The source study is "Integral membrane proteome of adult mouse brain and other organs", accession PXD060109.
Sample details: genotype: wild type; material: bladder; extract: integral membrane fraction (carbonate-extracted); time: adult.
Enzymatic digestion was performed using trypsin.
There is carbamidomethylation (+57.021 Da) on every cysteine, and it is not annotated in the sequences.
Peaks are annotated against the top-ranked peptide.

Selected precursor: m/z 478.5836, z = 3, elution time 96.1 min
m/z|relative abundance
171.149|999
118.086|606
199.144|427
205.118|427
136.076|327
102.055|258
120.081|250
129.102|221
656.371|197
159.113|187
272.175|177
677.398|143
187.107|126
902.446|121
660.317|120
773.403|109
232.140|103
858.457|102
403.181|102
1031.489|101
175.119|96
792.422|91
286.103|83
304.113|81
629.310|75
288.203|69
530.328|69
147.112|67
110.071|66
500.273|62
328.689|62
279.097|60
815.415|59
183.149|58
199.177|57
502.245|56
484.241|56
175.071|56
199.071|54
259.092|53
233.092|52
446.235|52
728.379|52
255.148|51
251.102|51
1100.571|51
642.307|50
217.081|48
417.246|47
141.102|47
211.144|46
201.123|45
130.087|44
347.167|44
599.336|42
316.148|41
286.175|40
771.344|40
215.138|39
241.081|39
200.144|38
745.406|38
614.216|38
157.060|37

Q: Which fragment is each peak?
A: 118.086 is y1 +V; 205.118 is y2 +S; 199.144 is b2 +VV; 286.175 is b3 +S; 502.245 is b5 +SE; 858.457 is b8 +VKE; 1100.571 is b10 +IE; 187.107 is y2-H2O; 316.148 is y3-H2O; 815.415 is y7-H2O; 484.241 is b5-H2O; 171.149 is a2; 286.103 is int SSE-H2O; 304.113 is int SSE; 403.181 is int VSSE; 500.273 is int KEIE; 102.055 is imm(E)

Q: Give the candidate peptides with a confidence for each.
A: VVSSEVKEIEESV
Reliability: 0.99